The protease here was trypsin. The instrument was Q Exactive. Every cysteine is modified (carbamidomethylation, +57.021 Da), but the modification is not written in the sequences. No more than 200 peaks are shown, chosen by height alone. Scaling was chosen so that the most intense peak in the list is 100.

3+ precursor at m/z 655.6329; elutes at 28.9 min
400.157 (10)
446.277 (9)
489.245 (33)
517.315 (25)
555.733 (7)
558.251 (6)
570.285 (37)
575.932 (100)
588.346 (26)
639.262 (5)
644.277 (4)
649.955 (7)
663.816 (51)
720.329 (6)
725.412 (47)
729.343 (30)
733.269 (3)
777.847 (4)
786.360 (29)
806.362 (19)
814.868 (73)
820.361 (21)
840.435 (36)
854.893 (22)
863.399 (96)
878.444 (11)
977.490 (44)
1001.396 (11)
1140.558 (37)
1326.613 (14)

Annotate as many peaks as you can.
y15(3+) at 575.93, y15(2+) at 863.40, y14(2+) at 814.87, y11(2+) at 663.82, y7 at 725.41, y9 at 977.49, y10 at 1140.56, y8 at 840.44, y9(2+) at 489.25, y12(2+) at 729.34, y13(2+) at 786.36, y6 at 588.35, y5 at 517.32, y15-NH3(2+) at 854.89, y14-NH3(2+) at 806.36, y11 at 1326.61, y4 at 446.28, p-NH3(3+) at 649.96, y12-H2O(2+) at 720.33, b6 at 639.26, y13-NH3(2+) at 777.85

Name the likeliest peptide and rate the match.
(pyro)-QQPGNMWYHDHAAGLTR
Confidence in the match: near certain